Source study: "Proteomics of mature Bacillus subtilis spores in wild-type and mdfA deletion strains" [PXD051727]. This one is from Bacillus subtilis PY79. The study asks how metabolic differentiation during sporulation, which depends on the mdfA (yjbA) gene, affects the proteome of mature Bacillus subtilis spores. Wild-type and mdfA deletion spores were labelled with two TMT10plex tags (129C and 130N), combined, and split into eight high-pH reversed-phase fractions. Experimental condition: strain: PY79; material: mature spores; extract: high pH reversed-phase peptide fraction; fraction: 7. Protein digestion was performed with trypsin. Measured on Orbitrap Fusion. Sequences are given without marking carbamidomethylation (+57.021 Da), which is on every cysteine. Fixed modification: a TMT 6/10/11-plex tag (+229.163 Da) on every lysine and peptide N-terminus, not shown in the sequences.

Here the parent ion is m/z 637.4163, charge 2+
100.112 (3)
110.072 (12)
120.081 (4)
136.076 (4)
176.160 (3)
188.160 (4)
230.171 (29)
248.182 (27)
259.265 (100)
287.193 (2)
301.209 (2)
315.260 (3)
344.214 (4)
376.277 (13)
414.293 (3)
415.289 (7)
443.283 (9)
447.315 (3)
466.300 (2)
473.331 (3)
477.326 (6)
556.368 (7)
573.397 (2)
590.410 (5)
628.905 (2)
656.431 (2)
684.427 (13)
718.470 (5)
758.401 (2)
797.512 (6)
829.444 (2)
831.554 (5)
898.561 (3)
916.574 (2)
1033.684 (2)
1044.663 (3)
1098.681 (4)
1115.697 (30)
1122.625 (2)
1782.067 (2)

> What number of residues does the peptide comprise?
8 amino acid residues.

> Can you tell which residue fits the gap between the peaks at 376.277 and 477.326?
Gap of 101.049 observed, consistent with residue mass 101.048 for threonine (T).

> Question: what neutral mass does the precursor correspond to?
1272.818 Da, the result of (m/z minus 1.00728) times 2.

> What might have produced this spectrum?
1) GGVLQLTK | confident

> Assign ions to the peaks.
230.17 is cleaved tag | 287.19 is b1 | 344.21 is b2 | 376.28 is y1 | 415.29 is a3 | 443.28 is b3 | 477.33 is y2 | 556.37 is b4 | 590.41 is y3 | 628.91 is p-17^2+ | 656.43 is a5 | 684.43 is b5 | 718.47 is y4 | 797.51 is b6 | 831.55 is y5 | 898.56 is b7

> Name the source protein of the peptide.
Dihydroanticapsin 7-dehydrogenase (bacC, P39640), residues 157 to 164.

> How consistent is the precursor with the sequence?
The m/z should be 637.4158 in theory, so the error is +0.7 ppm.

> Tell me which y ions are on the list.
y1, y2, y3, y4 and y5.

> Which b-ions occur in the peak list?
b1, b2, b3, b4, b5, b6 and b7.